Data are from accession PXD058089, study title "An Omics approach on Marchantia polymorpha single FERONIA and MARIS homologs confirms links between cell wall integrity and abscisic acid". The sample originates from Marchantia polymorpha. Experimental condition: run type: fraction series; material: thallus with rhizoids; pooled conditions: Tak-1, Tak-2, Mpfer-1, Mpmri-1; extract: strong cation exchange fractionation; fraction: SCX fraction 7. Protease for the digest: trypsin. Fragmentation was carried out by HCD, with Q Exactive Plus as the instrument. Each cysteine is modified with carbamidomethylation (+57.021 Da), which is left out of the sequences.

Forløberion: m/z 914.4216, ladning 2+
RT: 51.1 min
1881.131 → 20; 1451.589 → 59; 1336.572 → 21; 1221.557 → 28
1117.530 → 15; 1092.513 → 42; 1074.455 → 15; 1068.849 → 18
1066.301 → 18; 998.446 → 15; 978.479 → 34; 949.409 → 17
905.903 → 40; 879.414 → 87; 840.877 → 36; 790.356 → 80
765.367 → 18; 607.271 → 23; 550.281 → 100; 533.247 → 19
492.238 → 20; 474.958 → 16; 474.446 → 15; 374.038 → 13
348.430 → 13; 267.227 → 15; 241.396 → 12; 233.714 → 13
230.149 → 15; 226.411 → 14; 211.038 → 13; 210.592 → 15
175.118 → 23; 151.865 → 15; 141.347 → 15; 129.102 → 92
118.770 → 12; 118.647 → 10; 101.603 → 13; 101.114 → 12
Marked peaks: 175.118 (y1 +R), 550.281 (y4 +PFM), 765.367 (y6 +SQ), 879.414 (y7 +N), 978.479 (y8 +V), 1092.513 (y9 +N), 1221.557 (y10 +E), 1336.572 (y11 +D), 1451.589 (y12 +D), 790.356 (y13++ +K), 840.877 (y14++ +T), 492.238 (b4), 607.271 (b5 +D), 949.409 (b8 +ENV), 533.247 (y4-NH3), 905.903 (precursor-NH3++), 230.149 (internal-TK)
Top hit: FTKDDENVNSQPFMR
Estimated probability: 0.99
Other candidates: none
Error: +1.6 ppm | Explained intensity: 62% | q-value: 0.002 | Cleavage: one end was not made by the enzyme